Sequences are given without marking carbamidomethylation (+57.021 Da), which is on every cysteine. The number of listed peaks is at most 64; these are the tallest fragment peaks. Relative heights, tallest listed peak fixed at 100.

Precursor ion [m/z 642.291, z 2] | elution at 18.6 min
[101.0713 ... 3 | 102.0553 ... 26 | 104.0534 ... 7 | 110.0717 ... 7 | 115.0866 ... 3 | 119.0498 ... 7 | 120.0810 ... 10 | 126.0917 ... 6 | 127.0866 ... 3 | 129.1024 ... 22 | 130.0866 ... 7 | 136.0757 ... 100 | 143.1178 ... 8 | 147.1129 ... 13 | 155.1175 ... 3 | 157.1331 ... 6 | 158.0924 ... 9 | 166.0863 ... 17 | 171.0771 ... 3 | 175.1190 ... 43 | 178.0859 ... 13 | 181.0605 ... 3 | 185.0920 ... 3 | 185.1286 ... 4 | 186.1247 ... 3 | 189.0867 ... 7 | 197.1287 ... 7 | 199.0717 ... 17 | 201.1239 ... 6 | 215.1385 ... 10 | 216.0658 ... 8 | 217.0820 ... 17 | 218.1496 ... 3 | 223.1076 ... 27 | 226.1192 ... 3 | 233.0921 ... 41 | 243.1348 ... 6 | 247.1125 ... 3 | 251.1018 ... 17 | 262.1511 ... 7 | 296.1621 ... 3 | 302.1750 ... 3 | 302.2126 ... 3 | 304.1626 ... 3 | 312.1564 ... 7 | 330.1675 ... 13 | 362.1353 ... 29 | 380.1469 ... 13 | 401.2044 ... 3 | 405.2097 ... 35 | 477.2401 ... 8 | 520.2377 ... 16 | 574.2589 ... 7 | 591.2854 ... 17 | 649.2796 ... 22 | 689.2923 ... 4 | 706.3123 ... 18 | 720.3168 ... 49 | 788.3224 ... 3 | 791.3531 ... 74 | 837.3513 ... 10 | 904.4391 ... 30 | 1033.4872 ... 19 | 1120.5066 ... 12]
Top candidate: YSELAAEDTER (99%)
Elemental formula: C53H82N14O23; Intensity explained: 72%; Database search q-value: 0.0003; Species: Phaeodactylum tricornutum; Observed mass: 1282.567 Da; Stretches of unproven order: none
Peaks accounted for:
imm. E 102.0553
imm. Y 136.0757
internal-LA-CO 157.1331
y1-NH3 158.0924
y1 175.1190
internal-LA 185.1286
internal-SE-CO 189.0867
internal-SE-H2O 199.0717
internal-EL-CO 215.1385
internal-SE 217.0820
a2 223.1076
b2-H2O 233.0921
internal-EL 243.1348
b2 251.1018
y2 304.1626
internal-SEL-H2O 312.1564
internal-SEL 330.1675
b3-H2O 362.1353
b3 380.1469
internal-SELA 401.2044
y3 405.2097
y4 520.2377
y5 649.2796
y6 720.3168
y7 791.3531
y8 904.4391
y9 1033.4872
y10 1120.5066

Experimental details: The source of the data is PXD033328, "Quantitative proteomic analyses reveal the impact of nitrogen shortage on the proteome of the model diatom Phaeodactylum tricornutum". The specimen is from Phaeodactylum tricornutum. Sample conditions: strain: Pt1 CCMP2561; material: cells; time: 7 days. Digestion: trypsin. Instrument = Q Exactive HF; fragmentation = HCD.